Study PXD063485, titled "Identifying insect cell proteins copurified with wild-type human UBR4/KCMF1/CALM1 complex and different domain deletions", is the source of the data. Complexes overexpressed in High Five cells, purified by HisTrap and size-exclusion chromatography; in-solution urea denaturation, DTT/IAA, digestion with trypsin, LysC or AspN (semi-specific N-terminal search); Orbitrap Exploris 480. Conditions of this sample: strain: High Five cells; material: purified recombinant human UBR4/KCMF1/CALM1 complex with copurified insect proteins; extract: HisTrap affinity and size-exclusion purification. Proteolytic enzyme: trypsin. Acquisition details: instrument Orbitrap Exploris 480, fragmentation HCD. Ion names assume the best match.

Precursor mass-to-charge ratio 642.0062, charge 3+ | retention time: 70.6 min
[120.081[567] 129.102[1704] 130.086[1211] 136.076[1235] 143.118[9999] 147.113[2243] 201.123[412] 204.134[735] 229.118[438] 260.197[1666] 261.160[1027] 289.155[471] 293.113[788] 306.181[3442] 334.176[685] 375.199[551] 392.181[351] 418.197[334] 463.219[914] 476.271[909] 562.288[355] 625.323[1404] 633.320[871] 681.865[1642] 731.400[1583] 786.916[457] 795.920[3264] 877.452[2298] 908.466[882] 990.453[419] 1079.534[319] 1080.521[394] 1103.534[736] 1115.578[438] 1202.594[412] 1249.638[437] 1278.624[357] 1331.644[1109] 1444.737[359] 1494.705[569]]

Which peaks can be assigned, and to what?
147.113 y1 +K, 260.197 y2 +I, 476.271 y4 +SE, 1249.638 y12, 625.323 y12++, 681.865 y13++ +L, 731.400 y14++ +V, 795.920 y15++ +E, 877.452 y16++ +Y, 334.176 b2 +[Carbamidomethyl]-LY, 463.219 b3 +E, 562.288 b4 +V, 129.102 y1-H2O, 130.086 y1-NH3, 786.916 y15-H2O++, 143.118 a1, 306.181 a2, 201.123 internal VT, 229.118 internal EV, 293.113 internal YE, 392.181 internal YEV, 136.076 Imm-Y

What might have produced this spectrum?
[Carbamidomethyl]-LYEVLGVTRSASDSEIK 85%; alternatively something else 15%